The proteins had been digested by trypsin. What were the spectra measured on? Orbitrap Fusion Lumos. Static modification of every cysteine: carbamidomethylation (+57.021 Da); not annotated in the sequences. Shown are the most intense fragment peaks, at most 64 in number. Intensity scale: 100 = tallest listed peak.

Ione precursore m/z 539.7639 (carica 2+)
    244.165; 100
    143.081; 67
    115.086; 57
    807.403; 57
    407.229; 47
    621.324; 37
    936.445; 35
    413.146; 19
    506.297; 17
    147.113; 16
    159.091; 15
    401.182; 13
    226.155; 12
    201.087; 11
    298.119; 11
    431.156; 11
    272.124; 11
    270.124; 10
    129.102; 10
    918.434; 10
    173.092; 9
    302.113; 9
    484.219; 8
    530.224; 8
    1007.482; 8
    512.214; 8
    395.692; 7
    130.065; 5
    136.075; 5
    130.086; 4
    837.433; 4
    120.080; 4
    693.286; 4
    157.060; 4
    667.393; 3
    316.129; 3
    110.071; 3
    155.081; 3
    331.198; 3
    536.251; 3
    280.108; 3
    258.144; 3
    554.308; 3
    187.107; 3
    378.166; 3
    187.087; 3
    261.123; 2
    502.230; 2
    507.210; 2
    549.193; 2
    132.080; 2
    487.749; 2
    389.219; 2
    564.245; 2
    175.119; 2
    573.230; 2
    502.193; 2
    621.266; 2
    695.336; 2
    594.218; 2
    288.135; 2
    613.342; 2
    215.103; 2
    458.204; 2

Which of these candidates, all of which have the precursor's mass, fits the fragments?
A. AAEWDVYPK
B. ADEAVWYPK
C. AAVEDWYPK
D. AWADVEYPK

Answer: A (AAEWDVYPK). The b and y ions that match come to 12 for A, 4 for B, 6 for C and 4 for D.

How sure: very high
Fragment matches: a2 115.086 | y1-H2O 129.102 | y1-NH3 130.086 | imm Y 136.075 | b2 143.081 | y1 147.113 | imm W 159.091 | AE-CO internal 173.092 | DV-CO internal 187.107 | AE internal 201.087 | DV internal 215.103 | y2-H2O 226.155 | y2 244.165 | YP internal 261.123 | b3 272.124 | EW-CO internal 288.135 | EW-H2O internal 298.119 | WD internal 302.113 | EW internal 316.129 | DVY internal 378.166 | y3-H2O 389.219 | y6-NH3²⁺ 395.692 | WDV internal 401.182 | y3 407.229 | EWD-H2O internal 413.146 | EWD internal 431.156 | b4 458.204 | AEWD internal 502.193 | y4 506.297 | EWDV internal 530.224 | WDVY internal 564.245 | b5 573.230 | y5 621.324 | y6 807.403 | y7-H2O 918.434 | y7 936.445 | y8 1007.482
Probably mixed in: VHFLGLVSDGGVHSHTSHLR [z=4] - y1 175.119 | b5 554.308 | y5 613.342 | b6 667.393 | y7 837.433